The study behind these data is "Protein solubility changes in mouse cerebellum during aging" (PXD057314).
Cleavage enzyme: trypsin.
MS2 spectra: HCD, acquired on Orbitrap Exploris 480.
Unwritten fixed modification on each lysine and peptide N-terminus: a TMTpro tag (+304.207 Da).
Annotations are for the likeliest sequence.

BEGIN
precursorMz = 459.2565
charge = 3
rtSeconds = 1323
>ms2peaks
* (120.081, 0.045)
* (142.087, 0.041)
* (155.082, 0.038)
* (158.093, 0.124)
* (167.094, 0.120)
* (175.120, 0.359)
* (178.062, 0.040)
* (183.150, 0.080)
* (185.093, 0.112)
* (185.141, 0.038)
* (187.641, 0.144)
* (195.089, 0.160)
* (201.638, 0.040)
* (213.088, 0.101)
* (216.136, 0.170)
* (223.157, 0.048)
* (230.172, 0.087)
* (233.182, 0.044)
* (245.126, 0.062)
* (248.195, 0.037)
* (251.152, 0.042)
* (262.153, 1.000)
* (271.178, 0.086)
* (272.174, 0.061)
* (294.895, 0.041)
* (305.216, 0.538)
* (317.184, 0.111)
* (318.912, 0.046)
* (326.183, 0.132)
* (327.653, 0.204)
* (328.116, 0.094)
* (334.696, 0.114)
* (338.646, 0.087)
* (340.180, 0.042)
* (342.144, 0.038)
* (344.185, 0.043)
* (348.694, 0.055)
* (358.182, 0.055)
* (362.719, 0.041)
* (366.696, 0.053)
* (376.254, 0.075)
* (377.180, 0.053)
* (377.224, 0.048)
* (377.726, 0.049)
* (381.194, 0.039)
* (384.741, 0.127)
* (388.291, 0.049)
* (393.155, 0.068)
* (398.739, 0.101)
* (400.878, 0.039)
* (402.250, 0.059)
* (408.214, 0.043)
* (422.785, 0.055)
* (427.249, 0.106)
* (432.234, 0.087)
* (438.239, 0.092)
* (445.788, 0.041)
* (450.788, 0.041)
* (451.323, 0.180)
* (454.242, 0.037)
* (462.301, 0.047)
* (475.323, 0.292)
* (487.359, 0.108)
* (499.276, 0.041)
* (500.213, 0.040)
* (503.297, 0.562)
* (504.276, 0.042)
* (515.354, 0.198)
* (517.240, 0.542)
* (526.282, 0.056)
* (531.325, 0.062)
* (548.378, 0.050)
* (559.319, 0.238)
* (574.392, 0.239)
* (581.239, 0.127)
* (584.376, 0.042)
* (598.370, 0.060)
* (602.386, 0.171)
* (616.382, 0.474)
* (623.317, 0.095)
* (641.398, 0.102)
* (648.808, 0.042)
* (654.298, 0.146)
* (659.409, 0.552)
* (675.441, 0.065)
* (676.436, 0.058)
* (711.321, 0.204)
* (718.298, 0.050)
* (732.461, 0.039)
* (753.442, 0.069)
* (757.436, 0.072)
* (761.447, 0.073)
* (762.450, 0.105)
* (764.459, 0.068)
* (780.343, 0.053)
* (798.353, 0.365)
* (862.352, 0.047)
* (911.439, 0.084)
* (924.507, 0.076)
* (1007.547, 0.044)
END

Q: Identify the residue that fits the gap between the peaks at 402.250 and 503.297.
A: The spacing of 101.047 matches threonine (T), whose residue mass is 101.048.

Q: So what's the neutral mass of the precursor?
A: 1374.748 Da, i.e. (m/z − 1.00728) × 3.

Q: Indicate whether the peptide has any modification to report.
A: Yes: oxidation on M1.

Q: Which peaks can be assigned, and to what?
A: 175.120 is y1; 402.250 is y3; 503.297 is y4; 616.382 is y5; 753.442 is y6; 377.224 is y6(2+); 924.507 is y8; 623.317 is b3; 158.093 is y1-NH3; 271.178 is y2-NH3; 598.370 is y5-H2O; 454.242 is y8-NH3(2+); 559.319 is b3-CH4SO; 305.216 is cleaved tag

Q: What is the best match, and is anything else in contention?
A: M(ox)GNHLTNLR 0.99

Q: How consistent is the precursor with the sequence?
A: Theoretical m/z 459.2527; mass error +8.3 ppm.

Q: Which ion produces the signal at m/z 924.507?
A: For m/z 924.507, the assignment is y8: the last 8 residues (GNHLTNLR), charge 1+.